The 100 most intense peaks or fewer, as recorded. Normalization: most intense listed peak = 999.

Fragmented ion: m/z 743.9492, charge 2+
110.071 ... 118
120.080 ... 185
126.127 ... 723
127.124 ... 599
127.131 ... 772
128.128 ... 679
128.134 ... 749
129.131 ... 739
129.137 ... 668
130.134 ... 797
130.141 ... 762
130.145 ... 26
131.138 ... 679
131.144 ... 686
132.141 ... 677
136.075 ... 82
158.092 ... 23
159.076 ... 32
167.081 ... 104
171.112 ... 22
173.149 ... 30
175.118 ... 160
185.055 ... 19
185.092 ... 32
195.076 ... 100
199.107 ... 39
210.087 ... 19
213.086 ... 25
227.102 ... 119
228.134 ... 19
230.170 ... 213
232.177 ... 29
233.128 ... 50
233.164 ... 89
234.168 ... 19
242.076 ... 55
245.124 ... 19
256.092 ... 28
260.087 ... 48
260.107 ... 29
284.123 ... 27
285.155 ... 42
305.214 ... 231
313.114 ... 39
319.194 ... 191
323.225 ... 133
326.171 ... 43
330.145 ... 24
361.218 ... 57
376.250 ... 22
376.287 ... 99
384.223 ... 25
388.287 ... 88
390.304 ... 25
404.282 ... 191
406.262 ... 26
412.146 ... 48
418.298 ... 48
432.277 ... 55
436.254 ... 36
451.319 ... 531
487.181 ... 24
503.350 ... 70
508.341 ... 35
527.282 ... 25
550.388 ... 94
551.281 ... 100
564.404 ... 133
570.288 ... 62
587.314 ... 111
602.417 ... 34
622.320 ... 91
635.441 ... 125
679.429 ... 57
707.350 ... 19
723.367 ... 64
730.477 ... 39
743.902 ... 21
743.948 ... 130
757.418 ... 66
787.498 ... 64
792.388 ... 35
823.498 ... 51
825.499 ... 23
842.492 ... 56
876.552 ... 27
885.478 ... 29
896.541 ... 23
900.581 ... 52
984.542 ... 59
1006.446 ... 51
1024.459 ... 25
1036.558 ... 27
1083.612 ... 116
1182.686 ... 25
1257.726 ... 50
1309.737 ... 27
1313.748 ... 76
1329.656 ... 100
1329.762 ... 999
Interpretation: (tmtpro)-VVVQGIPEVSR (confidence 99%)
Chemical formula: C60[13C]7H116N16[15N]2O19
Calculated monoisotopic mass: 1485.8840 Da
Bonds covered: 8 of 10
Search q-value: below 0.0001
Protein match: DNA-directed RNA polymerase subunit (Polr3a, B2RXC6)
Protein positions: 1199-1209
Organism: Mus musculus
Precursor neutral mass: 1485.884 Da
Order taken from the database: P7-E8, V9-S10
Explained peaks: 126.127 is tag reporter; 127.124 is tag reporter; 127.131 is tag reporter; 128.128 is tag reporter; 128.134 is tag reporter; 129.131 is tag reporter; 129.137 is tag reporter; 130.134 is tag reporter; 130.141 is tag reporter; 130.145 is tag reporter; 131.138 is tag reporter; 131.144 is tag reporter; 132.141 is tag reporter; 158.092 is y1-NH3; 175.118 is y1; 245.124 is y2-NH3; 285.155 is y5-H2O++; 305.214 is tag ion; 361.218 is y3; 376.287 is a1; 404.282 is b1; 503.350 is b2; 570.288 is y5-NH3; 587.314 is y5; 602.417 is b3; 730.477 is b4; 743.948 is prec++; 757.418 is y7; 787.498 is b5; 885.478 is y8; 900.581 is b6; 984.542 is y9; 1083.612 is y10

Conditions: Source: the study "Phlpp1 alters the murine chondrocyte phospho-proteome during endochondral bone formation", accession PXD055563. Sample species: Mus musculus. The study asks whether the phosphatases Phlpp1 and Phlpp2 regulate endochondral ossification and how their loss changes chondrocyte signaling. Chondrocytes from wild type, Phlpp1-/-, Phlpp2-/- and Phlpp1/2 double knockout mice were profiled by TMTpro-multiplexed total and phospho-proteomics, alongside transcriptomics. Proteolysis: trypsin. The peptides were measured on Orbitrap Fusion Lumos.